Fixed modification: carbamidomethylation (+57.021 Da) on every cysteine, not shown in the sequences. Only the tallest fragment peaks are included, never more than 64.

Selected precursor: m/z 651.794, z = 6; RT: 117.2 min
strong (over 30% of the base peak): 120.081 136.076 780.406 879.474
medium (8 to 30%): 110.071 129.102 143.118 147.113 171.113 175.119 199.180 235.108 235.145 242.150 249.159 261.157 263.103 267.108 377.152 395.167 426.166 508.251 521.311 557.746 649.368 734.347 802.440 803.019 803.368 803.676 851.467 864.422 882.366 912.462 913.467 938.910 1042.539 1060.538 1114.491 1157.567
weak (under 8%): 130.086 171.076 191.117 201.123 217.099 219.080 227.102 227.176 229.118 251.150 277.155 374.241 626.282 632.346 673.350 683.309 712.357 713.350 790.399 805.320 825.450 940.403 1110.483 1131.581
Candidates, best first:
1. EHQIPEFDNLYLDMNGIIHQCSHPNDDDVHFR	0.90
PTMs: only the fixed ones
Matched intensity: 37%
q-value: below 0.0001
Source protein: 5'-3' exoribonuclease 1 (Xrn1, P97789)
Location: 23-54
Measured neutral mass: 3904.720 Da
Peak identities: 110.071 immonium H | 120.081 immonium F | 136.076 immonium Y | 175.119 y(1) | 267.108 b(2) | 395.167 b(3) | 508.251 b(4) | 557.746 y(9)(2+) | 626.282 y(10)(2+) | 734.347 b(6) | 803.019 y(20)(3+) | 805.320 y(13)-17(2+) | 882.366 y(14)(2+) | 938.910 y(15)(2+) | 1110.483 b(9) | 1114.491 y(9)

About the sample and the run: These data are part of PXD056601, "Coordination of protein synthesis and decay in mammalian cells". The sample material stems from Mus musculus. The sample was digested using trypsin. Note that the data were acquired on Orbitrap Exploris 480 with HCD fragmentation.